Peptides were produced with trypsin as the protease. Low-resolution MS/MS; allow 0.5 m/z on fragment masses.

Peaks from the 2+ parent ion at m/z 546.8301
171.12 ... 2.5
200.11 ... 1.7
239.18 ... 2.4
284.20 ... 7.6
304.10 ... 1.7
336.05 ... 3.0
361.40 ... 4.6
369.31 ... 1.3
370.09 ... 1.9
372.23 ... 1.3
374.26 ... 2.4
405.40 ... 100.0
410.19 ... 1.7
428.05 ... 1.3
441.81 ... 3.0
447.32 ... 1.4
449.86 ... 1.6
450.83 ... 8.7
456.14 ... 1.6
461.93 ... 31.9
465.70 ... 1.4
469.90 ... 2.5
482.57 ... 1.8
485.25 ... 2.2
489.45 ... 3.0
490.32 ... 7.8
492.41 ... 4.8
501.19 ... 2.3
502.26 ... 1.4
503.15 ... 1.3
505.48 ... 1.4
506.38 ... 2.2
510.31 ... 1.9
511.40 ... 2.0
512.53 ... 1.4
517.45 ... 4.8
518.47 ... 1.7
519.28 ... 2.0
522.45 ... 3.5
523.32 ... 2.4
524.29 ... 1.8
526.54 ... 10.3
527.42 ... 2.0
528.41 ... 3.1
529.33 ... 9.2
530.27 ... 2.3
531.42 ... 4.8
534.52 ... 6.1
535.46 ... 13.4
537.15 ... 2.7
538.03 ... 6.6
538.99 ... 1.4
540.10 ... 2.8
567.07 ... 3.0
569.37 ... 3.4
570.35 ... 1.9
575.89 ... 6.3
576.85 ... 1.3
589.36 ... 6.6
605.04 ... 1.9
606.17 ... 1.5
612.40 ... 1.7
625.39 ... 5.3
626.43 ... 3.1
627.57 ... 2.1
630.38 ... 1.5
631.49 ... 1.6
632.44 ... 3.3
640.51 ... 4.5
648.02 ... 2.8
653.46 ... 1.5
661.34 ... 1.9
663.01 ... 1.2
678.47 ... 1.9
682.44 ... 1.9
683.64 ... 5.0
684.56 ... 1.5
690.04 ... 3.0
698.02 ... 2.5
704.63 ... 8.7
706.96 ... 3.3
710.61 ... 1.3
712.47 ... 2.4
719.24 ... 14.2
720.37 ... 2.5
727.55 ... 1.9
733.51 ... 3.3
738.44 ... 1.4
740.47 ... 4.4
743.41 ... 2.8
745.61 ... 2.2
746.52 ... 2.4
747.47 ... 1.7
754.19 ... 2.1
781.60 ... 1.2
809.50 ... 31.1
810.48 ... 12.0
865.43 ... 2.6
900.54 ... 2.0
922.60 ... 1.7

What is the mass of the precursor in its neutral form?
The m/z less the proton mass (1.00728), all multiplied by 2, is 1091.646 Da.

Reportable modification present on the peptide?
No, none.

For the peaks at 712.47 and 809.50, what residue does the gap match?
Between the peaks lies a gap of 97.03, matching proline (P), for which the residue mass is 97.05.

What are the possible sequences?
1) AVLPPQLQAR 95%

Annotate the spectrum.
y7(2+) 405.40
y8(2+) 461.93
y7 809.50
b7 719.24
y7 isotope 810.48
b3 284.20
b6-NH3 589.36
b7 isotope 720.37
b2 171.12
y6 712.47
y3 374.26
b9-H2O 900.54